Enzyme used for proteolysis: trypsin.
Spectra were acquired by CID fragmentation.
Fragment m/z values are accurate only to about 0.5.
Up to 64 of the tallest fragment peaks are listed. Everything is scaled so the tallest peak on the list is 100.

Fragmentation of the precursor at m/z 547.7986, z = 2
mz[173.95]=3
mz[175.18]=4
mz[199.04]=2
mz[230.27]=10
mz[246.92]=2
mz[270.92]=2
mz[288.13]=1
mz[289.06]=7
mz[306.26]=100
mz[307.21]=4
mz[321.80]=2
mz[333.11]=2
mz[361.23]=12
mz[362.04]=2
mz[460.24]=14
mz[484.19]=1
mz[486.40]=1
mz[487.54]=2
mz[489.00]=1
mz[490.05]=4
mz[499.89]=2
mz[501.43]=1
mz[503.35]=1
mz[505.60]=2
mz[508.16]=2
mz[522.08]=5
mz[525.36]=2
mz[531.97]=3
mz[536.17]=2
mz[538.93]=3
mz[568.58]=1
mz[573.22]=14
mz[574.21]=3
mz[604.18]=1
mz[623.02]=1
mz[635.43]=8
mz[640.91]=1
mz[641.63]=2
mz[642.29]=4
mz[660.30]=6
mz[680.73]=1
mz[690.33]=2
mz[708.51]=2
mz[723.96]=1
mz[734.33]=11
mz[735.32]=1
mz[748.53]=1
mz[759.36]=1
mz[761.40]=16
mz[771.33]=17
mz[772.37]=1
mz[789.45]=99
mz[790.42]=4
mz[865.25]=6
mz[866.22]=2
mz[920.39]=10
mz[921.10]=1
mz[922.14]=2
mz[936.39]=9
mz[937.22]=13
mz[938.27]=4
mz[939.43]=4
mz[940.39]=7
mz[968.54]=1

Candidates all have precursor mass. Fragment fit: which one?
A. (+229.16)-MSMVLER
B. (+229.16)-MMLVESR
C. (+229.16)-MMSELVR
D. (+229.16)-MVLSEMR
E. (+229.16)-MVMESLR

D. Ion matches (b and y): 4 for A, 5 for B, 5 for C, 11 for D and 7 for E.

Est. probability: 0.99
Fragment matches: y1 (175.18) | y2-NH3 (289.06) | y2 (306.26) | b1 (361.23) | b1 13C (362.04) | b2 (460.24) | y4 (522.08) | p-H2O++ (538.93) | b3 (573.22) | b3 13C (574.21) | y5 (635.43) | b4-H2O (642.29) | b4 (660.30) | y6 (734.33) | y6 13C (735.32) | a5 (761.40) | b5-H2O (771.33) | b5-H2O 13C (772.37) | b5 (789.45) | b5 13C (790.42) | b6 (920.39)